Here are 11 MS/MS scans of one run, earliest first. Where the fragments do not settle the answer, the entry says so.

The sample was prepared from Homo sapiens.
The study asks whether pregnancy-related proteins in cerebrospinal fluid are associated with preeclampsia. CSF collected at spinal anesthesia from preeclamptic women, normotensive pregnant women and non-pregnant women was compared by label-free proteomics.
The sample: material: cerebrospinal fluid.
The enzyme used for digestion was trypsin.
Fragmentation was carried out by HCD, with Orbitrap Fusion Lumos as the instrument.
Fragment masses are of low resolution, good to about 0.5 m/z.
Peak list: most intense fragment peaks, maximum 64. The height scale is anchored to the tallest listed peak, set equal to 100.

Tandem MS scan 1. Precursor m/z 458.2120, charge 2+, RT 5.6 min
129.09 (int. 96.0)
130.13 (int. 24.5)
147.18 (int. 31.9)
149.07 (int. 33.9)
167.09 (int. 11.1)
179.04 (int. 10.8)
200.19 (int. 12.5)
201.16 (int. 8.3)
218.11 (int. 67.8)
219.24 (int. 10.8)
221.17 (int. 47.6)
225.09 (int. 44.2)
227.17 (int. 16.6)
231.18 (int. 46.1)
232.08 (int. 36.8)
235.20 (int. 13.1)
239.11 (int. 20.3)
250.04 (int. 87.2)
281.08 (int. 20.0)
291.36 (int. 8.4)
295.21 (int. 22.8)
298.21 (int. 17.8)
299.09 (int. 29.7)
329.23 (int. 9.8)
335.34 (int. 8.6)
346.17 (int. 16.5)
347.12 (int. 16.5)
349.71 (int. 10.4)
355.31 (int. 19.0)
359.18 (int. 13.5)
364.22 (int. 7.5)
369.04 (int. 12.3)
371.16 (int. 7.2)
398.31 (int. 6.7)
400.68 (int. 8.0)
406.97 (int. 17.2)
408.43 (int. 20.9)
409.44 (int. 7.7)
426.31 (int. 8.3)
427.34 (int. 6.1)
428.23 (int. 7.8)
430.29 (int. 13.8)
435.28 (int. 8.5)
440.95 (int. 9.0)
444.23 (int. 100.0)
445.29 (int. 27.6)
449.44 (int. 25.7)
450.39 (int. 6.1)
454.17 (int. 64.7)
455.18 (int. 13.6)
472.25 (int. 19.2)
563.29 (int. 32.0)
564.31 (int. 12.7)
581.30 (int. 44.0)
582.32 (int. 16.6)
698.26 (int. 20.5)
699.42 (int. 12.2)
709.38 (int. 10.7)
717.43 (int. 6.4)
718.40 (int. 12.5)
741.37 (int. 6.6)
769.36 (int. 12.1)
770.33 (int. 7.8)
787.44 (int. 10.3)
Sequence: CCKHPEAK
Reliability: 99%
Modifications: none | Molecular formula: C37H62N12O11S2 | Mass error: -0.9 ppm | Protein: Albumin (ALB, P02768)
Matched peaks: y1-H2O+ 129.09, y1+ 147.18, a2+ 179.04, y2+ 218.11, y5++ 291.36, y3+ 347.12, y6++ 355.31, y4+ 444.23, y4+ isotope 445.29, precursor-H2O++ 449.44, b4-H2O+ 454.17, b4+ 472.25, y5+ 581.30, y5+ isotope 582.32, b6+ 698.26, b6+ isotope 699.42, y6+ 709.38, a7+ 741.37, b7+ 769.36, b7+ isotope 770.33

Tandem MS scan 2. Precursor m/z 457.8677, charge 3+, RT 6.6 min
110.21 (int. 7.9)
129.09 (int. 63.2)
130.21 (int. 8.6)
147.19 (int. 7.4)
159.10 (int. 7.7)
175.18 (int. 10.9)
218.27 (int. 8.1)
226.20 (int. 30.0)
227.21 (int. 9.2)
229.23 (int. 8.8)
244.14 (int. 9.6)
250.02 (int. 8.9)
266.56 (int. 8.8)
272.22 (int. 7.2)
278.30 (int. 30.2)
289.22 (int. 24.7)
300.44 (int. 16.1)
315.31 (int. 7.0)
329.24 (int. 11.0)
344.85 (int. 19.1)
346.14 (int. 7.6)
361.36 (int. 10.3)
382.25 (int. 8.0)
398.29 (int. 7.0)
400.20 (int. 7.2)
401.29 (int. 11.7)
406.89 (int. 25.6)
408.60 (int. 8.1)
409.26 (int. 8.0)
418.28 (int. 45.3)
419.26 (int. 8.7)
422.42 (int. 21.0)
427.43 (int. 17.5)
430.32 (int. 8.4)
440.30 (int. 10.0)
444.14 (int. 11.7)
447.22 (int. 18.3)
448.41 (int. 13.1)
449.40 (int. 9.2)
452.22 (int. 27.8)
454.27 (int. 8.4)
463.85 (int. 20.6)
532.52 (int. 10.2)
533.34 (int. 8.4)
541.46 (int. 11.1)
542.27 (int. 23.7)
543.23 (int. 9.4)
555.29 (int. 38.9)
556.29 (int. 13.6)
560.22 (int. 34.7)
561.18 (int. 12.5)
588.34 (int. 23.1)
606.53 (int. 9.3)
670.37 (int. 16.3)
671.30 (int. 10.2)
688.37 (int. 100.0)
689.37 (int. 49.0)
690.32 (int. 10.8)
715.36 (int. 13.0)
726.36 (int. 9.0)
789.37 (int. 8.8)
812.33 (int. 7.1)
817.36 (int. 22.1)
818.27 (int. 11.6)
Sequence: no peptide assigned

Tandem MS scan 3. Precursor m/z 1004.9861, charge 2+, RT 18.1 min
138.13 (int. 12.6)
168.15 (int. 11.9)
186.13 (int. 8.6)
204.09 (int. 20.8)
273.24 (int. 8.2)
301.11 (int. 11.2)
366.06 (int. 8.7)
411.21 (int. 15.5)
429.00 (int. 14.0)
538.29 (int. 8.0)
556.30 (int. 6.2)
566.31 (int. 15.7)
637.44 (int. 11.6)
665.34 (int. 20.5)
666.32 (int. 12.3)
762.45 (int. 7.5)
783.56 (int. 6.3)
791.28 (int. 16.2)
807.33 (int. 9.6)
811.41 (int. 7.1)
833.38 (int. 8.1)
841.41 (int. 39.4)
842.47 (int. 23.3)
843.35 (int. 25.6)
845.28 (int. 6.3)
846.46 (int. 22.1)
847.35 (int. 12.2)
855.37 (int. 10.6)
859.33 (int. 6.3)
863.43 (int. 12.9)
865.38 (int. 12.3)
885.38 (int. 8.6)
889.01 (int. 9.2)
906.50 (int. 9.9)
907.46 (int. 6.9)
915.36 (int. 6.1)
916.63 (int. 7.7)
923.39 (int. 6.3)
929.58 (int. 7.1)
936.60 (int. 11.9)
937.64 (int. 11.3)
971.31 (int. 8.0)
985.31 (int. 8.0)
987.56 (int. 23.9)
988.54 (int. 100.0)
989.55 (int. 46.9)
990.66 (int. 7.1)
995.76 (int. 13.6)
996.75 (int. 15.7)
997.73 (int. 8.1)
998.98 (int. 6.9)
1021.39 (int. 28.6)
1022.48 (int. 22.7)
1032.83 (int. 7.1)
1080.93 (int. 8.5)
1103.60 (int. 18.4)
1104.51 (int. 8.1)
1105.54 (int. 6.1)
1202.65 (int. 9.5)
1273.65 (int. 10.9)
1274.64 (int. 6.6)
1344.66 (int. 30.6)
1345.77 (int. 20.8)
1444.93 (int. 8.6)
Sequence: HYQHVAAVDPEKAQ(+0.98)QMR
Reliability: 50%
Other candidates: HYQHVAAVDPEKAQQ(+0.98)MR (confidence 45%)
The doubt is over which residue is modified.
Protein: Amyloid beta precursor like protein 1 (APLP1, P51693)
Matched peaks for the leading candidate: a2+ 273.24, b2+ 301.11, b3-H2O+ 411.21, a4+ 538.29, b4+ 566.31, y11++ or a5+ 637.44, b5+ 665.34, y6+ 762.45, b7+ 807.33, b8+ 906.50, b8+ isotope 907.46, y16++ 936.60, y8+ 988.54, y8+ isotope 989.55, b9+ 1021.39, b9+ isotope 1022.48, y9+ 1103.60, y9+ isotope 1104.51, y10+ 1202.65, y11+ 1273.65, y11+ isotope 1274.64, y12+ 1344.66, y12+ isotope 1345.77

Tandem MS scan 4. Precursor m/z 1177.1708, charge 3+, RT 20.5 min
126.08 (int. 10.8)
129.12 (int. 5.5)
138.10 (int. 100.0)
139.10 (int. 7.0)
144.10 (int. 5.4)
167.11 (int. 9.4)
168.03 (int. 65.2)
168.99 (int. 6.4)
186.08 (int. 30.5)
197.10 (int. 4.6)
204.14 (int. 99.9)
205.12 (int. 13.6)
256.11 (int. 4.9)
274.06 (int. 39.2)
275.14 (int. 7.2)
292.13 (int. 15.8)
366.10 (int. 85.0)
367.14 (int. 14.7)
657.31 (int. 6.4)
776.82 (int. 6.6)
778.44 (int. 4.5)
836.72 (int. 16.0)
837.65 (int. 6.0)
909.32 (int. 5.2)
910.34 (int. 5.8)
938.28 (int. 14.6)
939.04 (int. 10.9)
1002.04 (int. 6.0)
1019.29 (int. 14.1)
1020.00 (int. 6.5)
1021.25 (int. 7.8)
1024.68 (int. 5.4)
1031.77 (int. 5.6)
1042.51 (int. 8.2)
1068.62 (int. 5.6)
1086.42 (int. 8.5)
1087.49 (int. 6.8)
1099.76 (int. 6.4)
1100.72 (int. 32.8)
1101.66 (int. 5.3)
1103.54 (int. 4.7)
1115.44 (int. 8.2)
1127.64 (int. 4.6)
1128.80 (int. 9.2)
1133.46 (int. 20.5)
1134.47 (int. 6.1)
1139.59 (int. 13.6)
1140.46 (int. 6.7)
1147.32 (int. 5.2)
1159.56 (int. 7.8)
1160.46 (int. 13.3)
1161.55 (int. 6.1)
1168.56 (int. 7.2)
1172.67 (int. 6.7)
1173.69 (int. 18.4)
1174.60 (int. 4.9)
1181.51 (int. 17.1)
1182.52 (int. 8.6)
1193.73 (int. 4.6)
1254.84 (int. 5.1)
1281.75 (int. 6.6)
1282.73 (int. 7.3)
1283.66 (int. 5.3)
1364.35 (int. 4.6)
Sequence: no confident match

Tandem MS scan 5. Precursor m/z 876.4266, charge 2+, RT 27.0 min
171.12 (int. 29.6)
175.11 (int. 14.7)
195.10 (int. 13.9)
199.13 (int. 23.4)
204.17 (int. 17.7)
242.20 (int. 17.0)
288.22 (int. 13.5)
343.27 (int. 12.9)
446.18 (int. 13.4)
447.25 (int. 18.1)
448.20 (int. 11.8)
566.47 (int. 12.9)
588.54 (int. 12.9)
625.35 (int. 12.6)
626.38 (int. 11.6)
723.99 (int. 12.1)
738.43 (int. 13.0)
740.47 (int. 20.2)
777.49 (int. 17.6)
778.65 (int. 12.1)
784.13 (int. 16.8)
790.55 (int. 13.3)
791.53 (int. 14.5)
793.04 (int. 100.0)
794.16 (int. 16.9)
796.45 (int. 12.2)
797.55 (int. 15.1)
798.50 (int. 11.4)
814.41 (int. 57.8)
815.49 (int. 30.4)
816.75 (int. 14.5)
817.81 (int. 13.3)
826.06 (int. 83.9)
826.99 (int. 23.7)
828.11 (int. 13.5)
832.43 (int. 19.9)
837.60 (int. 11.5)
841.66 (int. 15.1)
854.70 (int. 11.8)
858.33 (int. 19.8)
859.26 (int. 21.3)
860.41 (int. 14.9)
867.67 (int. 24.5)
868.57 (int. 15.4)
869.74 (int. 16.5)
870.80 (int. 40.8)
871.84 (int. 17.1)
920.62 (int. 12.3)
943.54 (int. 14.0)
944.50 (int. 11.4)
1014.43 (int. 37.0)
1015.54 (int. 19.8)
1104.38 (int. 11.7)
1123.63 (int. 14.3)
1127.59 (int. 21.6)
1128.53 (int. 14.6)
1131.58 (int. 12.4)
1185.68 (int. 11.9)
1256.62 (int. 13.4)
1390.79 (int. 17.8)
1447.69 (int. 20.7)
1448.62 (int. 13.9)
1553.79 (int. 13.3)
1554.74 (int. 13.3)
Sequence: TPPAEELAEPQ(+0.98)AAGGGQK
Reliability: 85%
Other candidates: TPPAEELAEPQAAGGGQ(+0.98)K (confidence 15%)
The doubt is over which residue is modified.
Modifications: deamidation on Q11 | Molecular formula: C74H118N20O29 | Mass error: +0.7 ppm | Protein: C-type natriuretic peptide (NPPC, P23582)
Matched peaks for the leading candidate: a2+ 171.12, b2+ 199.13, y5+ 446.18, y7+ 588.54, b6+ 625.35, b7+ 738.43, y16++ 777.49, b8-H2O+ 791.53, y9+ 814.41, y9+ isotope 815.49, y17++ 826.06, precursor-H2O++ 867.67, y10+ 943.54, y11+ 1014.43, y11+ isotope 1015.54, y12+ 1127.59, y12+ isotope 1128.53, y13+ 1256.62, y16+ 1553.79, y16+ isotope 1554.74

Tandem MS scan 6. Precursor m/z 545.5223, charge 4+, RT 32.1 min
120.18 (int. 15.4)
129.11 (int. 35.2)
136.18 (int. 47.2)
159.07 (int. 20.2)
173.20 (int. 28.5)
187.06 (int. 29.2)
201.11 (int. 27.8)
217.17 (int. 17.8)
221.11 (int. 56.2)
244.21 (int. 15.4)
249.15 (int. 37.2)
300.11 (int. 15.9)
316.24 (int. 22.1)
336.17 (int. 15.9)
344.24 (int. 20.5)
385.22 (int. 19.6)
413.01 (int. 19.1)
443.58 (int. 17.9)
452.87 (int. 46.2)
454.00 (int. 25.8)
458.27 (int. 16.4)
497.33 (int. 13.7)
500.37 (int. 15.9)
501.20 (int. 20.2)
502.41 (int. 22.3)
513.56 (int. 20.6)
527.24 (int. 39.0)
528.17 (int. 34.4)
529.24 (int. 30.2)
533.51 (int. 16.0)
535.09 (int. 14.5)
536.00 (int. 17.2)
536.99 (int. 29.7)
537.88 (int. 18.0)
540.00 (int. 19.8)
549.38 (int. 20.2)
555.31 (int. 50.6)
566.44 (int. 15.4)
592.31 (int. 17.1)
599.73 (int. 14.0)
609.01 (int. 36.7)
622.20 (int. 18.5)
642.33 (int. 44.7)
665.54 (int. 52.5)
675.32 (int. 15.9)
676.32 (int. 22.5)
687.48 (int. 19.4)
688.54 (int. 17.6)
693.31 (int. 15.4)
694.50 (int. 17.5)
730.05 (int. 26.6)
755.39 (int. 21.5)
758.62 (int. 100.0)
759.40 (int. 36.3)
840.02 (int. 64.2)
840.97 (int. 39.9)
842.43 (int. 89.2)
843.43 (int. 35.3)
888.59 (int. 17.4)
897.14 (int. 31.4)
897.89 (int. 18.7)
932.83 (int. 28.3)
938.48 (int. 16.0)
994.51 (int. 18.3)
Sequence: VTDANYGELQ(+0.98)EHKAQAYLK
Reliability: 75%
Other candidates: VTDANYGELQEHKAQ(+0.98)AYLK (confidence 15%)
The doubt is over which residue is modified.
Protein: V-set and transmembrane domain-containing protein 2A (VSTM2A, Q8TAG5)
Matched peaks for the leading candidate: y1-H2O+ 129.11, Imm-Y 136.18, a2+ 173.20, b2+ 201.11, b3+ 316.24, b5+ 501.20, y10++ 609.01, y5+ or y16+++ 622.20, y11++ 665.54, y6-H2O+ 675.32, y6-NH3+ 676.32, y6+ 693.31, y12++ 730.05, y13++ 758.62, y14++ 840.02, y15++ 897.14, y16++ 932.83

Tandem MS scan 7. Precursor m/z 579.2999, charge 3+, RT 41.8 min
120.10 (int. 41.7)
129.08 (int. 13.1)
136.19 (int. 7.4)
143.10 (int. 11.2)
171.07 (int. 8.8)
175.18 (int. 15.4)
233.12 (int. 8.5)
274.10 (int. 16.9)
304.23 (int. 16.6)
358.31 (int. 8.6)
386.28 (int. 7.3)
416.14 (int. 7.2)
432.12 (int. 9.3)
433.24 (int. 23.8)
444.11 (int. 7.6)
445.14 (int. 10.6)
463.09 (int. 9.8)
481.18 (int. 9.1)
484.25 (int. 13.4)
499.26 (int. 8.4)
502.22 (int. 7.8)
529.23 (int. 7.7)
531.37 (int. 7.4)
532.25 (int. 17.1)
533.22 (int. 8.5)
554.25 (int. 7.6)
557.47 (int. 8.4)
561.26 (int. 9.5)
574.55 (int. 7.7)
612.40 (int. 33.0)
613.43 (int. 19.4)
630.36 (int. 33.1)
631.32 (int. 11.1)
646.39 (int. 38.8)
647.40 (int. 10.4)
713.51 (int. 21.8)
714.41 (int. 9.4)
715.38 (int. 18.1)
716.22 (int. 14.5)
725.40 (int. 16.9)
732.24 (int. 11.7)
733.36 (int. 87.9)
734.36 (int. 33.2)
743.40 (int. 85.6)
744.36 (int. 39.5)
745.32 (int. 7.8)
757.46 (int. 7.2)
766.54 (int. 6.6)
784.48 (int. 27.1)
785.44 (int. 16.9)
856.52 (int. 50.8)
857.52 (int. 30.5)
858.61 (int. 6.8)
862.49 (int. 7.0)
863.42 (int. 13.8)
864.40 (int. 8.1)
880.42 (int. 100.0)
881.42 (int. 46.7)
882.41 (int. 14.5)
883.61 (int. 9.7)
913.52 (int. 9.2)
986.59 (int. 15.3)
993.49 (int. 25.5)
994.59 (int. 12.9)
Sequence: KIDGDTIIFSNVQ(+0.98)ER
Reliability: 98%
Modifications: deamidation on Q13 | Molecular formula: C75H122N20O27 | Mass error: -0.6 ppm | Protein: Neuronal cell adhesion molecule (NRCAM, Q92823)
Matched peaks: Imm-F 120.10, y1+ 175.18, y2+ 304.23, a4+ 386.28, y3-NH3+ 416.14, y3+ 433.24, b9++ 502.22, b5+ 529.23, y4+ 532.25, y9++ 554.25, b6-H2O+ 612.40, b6+ 630.36, b6+ isotope 631.32, y5+ 646.39, y5+ isotope 647.40, y6-H2O+ 715.38, b7-H2O+ 725.40, y6+ 733.36, y6+ isotope 734.36, b7+ 743.40, b7+ isotope 744.36, b8+ 856.52, b8+ isotope 857.52, y7-H2O+ 862.49, y7-NH3+ 863.42, y7-NH3+ isotope 864.40, y7+ 880.42, y7+ isotope 881.42, b9-NH3+ 986.59, y8+ 993.49, y8+ isotope 994.59

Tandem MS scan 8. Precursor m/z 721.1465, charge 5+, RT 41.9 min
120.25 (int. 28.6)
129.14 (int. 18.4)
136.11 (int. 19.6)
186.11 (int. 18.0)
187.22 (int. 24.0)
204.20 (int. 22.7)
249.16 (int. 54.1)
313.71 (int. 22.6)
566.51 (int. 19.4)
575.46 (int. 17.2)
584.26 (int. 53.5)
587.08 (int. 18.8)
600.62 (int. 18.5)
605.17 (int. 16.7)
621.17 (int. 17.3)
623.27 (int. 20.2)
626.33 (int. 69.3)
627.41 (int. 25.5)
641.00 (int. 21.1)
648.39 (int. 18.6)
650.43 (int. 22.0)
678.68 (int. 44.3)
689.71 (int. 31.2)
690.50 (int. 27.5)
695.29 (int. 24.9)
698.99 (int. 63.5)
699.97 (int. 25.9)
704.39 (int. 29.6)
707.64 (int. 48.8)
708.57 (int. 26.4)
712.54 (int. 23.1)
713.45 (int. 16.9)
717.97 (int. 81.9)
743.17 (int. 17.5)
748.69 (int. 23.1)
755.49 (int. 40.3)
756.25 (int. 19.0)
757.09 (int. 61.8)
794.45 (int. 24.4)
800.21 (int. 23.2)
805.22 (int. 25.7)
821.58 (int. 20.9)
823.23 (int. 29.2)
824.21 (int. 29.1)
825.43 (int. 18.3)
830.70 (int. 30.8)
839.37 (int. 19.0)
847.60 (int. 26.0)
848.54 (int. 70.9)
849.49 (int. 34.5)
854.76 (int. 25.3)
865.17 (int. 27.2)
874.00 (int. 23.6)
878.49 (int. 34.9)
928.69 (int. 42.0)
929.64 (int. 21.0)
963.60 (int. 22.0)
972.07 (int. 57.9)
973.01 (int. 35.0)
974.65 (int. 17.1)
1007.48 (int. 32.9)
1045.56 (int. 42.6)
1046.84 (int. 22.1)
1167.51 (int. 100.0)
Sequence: LTVDKSRWQQGNVFSC(+57.02)SVMHEALHNHYTQ(+0.98)K
Reliability: 55%
Other candidates: LTVDKSRWQQGNVFSC(+57.02)SVMHEALHN(+0.98)HYTQK (confidence 25%); something else (confidence 20%)
The doubt is over which residue is modified.
Matched peaks for the leading candidate: Imm-F 120.25, y1-H2O+ 129.14, Imm-Y 136.11, a2+ 187.22, b6-H2O+ 626.33, b6-H2O+ isotope 627.41, b11++ 650.43, b12++ 707.64, y12++ 755.49, b13++ 757.09, b14++ or b21+++ 830.70, b15-H2O++ 865.17, b15++ 874.00, y15++ 928.69, y16++ 972.07, y17++ 1045.56

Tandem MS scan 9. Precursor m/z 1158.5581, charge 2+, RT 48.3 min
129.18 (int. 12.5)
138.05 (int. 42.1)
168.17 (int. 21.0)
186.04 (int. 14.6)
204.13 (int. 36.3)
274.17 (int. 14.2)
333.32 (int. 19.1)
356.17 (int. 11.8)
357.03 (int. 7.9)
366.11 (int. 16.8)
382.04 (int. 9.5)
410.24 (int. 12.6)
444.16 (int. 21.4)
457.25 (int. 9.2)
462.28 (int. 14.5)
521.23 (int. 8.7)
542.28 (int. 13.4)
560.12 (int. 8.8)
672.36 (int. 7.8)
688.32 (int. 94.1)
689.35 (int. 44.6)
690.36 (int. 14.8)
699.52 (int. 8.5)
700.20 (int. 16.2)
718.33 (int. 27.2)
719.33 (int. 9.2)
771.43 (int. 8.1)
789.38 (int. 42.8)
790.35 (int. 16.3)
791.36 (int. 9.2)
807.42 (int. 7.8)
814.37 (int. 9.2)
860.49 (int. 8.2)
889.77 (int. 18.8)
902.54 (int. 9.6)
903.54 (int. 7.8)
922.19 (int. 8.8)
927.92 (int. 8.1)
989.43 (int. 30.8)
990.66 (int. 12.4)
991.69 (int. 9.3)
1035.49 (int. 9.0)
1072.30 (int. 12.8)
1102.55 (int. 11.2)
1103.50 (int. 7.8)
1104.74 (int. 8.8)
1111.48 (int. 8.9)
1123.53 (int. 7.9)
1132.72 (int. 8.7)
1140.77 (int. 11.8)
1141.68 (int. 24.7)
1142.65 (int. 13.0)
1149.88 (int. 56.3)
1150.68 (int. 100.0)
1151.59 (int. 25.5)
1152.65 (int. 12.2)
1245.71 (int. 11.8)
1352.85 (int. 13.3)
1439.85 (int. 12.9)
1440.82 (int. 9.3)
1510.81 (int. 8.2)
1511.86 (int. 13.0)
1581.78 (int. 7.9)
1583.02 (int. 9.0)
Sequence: QSNNKYAASSYLSLTPEQ(+0.98)WK
Reliability: 99%
Modifications: deamidation on Q18 | Molecular formula: C103H154N26O35 | Mass error: -2.3 ppm
Matched peaks: y1-H2O+ 129.18, y2+ 333.32, b4+ 444.16, y3+ 462.28, y5+ 688.32, y5+ isotope 689.35, b6-NH3+ 718.33, b6-NH3+ isotope 719.33, y6-H2O+ 771.43, y6+ 789.38, y6+ isotope 790.35, b8-NH3+ 860.49, y7+ 902.54, b17++ or y16-H2O++ 927.92, y8+ 989.43, y9+ 1102.55, y9+ isotope 1103.50, precursor-H2O++ 1149.88, y12+ 1439.85, y12+ isotope 1440.82, y13+ 1510.81, y14+ 1581.78

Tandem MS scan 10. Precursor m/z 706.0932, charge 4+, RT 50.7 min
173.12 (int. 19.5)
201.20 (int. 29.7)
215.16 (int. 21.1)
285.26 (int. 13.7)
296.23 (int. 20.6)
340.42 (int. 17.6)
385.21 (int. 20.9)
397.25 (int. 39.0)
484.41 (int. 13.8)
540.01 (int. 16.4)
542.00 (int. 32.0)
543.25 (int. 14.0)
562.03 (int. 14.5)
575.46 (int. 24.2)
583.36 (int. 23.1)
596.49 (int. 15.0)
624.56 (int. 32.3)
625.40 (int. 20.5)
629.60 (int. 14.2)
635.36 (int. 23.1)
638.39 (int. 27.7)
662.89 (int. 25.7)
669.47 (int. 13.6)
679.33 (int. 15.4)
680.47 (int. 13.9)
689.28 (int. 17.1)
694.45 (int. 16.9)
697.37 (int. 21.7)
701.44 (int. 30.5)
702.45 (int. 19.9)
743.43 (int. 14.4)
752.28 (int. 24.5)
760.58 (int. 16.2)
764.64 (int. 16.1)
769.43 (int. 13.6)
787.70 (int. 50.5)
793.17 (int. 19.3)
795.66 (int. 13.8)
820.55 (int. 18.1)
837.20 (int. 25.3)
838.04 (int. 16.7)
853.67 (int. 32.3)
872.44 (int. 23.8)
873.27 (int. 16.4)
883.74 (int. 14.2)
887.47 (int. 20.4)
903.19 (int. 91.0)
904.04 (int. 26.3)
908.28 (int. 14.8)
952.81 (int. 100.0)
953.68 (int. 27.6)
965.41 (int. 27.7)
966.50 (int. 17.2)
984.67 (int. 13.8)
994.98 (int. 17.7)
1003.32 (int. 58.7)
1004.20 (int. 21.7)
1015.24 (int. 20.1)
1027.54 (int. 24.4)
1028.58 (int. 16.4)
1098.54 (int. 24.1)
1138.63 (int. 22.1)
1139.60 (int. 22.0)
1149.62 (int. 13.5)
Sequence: SSTSPDRIFFHLNAVALGDGGHYTCR
Reliability: 99%
Modifications: none | Molecular formula: C123H185N37O38S | Mass error: +1.2 ppm | Protein: Alpha-1B-glycoprotein (A1BG, P04217)
Matched peaks: y5++ 340.42, y7++ 397.25, y10++ 540.01, y4+ 542.00, y11++ or b6+ 575.46, b11++ 638.39, y5+ 679.33, b13++ 752.28, b14++ 787.70, b15++ 837.20, b16++ 872.44, y8+ 908.28, y9+ 965.41, y9+ isotope 966.50, b19++ 1015.24, b10+ 1138.63, y11+ 1149.62

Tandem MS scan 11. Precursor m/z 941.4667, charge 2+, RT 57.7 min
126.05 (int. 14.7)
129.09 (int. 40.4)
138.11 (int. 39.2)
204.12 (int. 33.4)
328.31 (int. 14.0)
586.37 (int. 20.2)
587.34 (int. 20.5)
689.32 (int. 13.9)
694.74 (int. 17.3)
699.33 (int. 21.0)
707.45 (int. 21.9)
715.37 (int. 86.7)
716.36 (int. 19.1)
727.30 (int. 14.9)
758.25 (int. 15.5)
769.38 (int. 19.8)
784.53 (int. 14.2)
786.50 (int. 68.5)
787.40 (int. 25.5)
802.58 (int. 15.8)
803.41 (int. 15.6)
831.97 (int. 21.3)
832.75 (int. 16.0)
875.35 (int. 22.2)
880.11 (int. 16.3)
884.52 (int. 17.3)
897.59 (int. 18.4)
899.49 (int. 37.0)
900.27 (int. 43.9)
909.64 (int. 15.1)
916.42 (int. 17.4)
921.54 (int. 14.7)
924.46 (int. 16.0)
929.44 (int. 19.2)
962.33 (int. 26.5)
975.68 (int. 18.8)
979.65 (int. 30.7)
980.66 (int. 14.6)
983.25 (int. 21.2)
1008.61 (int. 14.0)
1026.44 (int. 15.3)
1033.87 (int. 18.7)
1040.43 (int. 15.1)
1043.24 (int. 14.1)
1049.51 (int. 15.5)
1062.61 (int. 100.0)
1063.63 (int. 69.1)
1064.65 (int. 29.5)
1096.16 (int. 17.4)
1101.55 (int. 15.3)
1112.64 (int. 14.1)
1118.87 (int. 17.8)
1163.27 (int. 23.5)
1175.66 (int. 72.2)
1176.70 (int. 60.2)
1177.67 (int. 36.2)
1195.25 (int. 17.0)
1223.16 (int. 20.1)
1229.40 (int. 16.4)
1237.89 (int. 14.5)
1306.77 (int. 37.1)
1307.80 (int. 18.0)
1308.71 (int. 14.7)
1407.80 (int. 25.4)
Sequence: GCGEQTMIYLAPTLAASR
Reliability: 90%
Modifications: none | Molecular formula: C80H132N22O26S2 | Mass error: +3.4 ppm
Matched peaks: b7-H2O+ 689.32, y7+ 715.37, y7+ isotope 716.36, y8-NH3+ 769.38, y8+ 786.50, y8+ isotope 787.40, y9+ 899.49, y10+ 1062.61, y10+ isotope 1063.63, y11+ 1175.66, y11+ isotope 1176.70, y12+ 1306.77, y12+ isotope 1307.80, y13+ 1407.80